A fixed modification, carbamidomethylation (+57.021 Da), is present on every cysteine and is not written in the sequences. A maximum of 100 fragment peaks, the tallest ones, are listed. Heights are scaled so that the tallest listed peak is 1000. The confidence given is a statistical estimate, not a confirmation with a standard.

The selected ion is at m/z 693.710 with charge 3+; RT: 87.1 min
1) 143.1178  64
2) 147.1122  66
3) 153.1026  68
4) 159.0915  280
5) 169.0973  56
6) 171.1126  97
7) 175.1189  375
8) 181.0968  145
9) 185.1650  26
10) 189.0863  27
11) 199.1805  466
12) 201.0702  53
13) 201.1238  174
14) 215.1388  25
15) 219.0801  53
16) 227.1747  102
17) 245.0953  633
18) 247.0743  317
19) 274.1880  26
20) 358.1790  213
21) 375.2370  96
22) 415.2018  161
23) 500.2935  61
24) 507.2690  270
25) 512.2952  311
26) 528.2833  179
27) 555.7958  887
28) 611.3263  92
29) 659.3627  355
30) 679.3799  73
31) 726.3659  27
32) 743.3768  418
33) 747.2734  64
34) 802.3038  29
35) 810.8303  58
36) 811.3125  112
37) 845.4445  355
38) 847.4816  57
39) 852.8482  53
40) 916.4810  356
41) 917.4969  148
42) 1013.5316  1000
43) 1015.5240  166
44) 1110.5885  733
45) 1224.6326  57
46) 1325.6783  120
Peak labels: 175.1189 (y1+ +R), 375.2370 (y3+ +SL), 512.2952 (y4+ +H), 659.3627 (y5+ +F), 845.4445 (y6+ +W), 916.4810 (y7+ +A), 1013.5316 (y8+ +P), 507.2690 (y8++), 1110.5885 (y9+ +P), 555.7958 (y9++), 1224.6326 (y10+ +N), 1325.6783 (y11+ +T), 227.1747 (b2+ +IL), 199.1805 (a2+), 143.1178 (internal IG-CO), 169.0973 (internal PA), 171.1126 (internal IG), 201.1238 (internal SL), 215.1388 (internal IT), 245.0953 (internal PM[+15.9949]), 358.1790 (internal LPM[+15.9949]), 415.2018 (internal PM[+15.9949]IG), 528.2833 (internal PM[+15.9949]IGI), 159.0915 (immonium W)
Putative peptide: ILPM[+15.9949]IGITNPPAWFHSLR (secure)
PTMs: oxidation on M4
Molecular formula: C98H151N25O23S
Explained intensity: 77%
Measured neutral mass: 2078.108 Da
Order not fixed by the main ion series: P3-I7, S16-L17

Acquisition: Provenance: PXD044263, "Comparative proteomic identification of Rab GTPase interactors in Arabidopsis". This one is from Arabidopsis thaliana. Sample conditions: strain: Col-0; material: roots; treatment: naphthyl acetic acid; dose: 5 µM; time: 3 days after treatment (17 days growth); medium: 0.3x Murashige and Skoog, 1% sucrose, liquid; extract: anti-GFP co-immunoprecipitation of crosslinked microsomes. The proteins were cleaved with trypsin. Instrument of acquisition: Q Exactive.